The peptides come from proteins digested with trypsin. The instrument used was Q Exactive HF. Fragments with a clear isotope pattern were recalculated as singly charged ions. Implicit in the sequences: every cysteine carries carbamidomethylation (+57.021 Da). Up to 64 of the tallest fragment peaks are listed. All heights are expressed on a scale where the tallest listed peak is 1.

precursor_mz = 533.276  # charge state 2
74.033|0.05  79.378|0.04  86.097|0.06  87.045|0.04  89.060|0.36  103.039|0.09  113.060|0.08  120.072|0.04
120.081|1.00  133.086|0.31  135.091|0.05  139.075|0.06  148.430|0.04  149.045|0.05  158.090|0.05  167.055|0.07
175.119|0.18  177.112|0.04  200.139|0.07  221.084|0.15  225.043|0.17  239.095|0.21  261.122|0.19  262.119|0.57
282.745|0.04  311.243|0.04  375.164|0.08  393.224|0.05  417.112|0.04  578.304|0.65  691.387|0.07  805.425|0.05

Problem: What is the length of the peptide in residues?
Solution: It contains 9 residues.

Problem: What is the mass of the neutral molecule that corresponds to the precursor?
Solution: The neutral mass is 1064.537 Da, from (m/z − 1.00728) × 2.

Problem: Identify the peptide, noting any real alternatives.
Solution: [+42.0106]-AFNIGQAFR (prob. 99%)

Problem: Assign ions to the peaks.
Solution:
imm L/I 86.10
imm F 120.08
y1-17 158.09
y1 175.12
b2 261.12
int. FN 262.12
b3 375.16
y3 393.22
y5 578.30
y6 691.39
y7 805.43